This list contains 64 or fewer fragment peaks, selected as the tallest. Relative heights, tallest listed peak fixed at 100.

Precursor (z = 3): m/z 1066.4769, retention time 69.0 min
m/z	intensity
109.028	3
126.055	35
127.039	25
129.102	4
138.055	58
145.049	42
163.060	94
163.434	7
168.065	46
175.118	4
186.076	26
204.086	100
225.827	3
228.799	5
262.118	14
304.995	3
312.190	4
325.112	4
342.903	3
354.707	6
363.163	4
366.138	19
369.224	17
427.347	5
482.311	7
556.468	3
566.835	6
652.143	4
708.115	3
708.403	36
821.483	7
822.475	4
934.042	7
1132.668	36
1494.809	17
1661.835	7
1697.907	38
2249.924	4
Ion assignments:
138.055 oxonium HexNAc fragment
168.065 oxonium HexNAc-2H2O
175.118 y1+
186.076 oxonium HexNAc-H2O
204.086 oxonium HexNAc
262.118 b2+
312.190 int PTI
354.707 y6++
363.163 b3+
366.138 oxonium HexHexNAc
369.224 y3+
482.311 y4+
566.835 y10++
708.403 y6+
821.483 y7+
1132.668 y10+
1494.809 Y0+
1697.907 Y1+
Best candidate: N(+1702.58)FTPTILPELPPR
How sure: 90%
Alternative assignments: none found
Chemical formula: C134H217N19O69
Calculated monoisotopic mass: 3196.4056 Da
Precursor mass error: +1.0 ppm
Cleavages seen: 7 of 12
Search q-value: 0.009
Precursor neutral mass: 3196.409 Da

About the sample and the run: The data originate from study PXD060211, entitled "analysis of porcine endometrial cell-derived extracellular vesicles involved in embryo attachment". Sampled organism(s): Sus scrofa domesticus. The sample: strain: primary endometrial cells; material: extracellular vesicles from cell culture medium; medium: DMEM without fetal bovine serum. Proteolysis: trypsin. MS used: Q Exactive.